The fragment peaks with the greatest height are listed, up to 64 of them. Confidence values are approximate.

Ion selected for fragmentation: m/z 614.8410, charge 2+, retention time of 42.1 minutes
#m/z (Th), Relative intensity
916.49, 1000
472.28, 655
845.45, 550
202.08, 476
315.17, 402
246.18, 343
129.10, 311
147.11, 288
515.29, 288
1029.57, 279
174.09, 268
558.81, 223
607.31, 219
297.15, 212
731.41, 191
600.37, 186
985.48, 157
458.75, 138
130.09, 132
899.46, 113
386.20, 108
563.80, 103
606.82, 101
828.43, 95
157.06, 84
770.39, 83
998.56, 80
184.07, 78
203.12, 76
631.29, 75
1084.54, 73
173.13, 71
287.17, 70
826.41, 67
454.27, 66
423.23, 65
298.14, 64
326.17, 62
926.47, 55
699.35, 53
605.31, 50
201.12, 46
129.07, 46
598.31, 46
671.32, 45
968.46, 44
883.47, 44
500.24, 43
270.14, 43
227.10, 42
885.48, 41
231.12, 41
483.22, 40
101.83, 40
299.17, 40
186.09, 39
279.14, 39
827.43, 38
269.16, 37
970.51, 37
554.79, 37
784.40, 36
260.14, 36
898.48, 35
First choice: MVLATRPPESK
Match probability: 0.90
Precursor mass error: +2.4 ppm | Explained intensity: 11% | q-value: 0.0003 | Observed mass: 1227.667 Da | Residues the ladder does not order: M1-V2, A4-S10
Peaks accounted for:
129.10: y1-H2O
130.09: y1-NH3
147.11: y1
203.12: a2
231.12: b2
270.14: y5-H2O++
885.48: y8
998.56: y9
Probable co-eluting peptide: NSLANMKPEVK (2+), giving b2 202.08, y2 246.18, b3 315.17, b4 386.20, y4 472.28, y5 600.37, b6 631.29, y6 731.41, y7 845.45, y8 916.49, b9 985.48, y9 1029.57, b10 1084.54

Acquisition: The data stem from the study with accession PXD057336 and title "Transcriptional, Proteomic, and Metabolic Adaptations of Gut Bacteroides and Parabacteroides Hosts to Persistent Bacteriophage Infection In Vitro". Proteolytic enzyme: trypsin. Peptides were fragmented with HCD and the spectra were recorded on Orbitrap Exploris 480.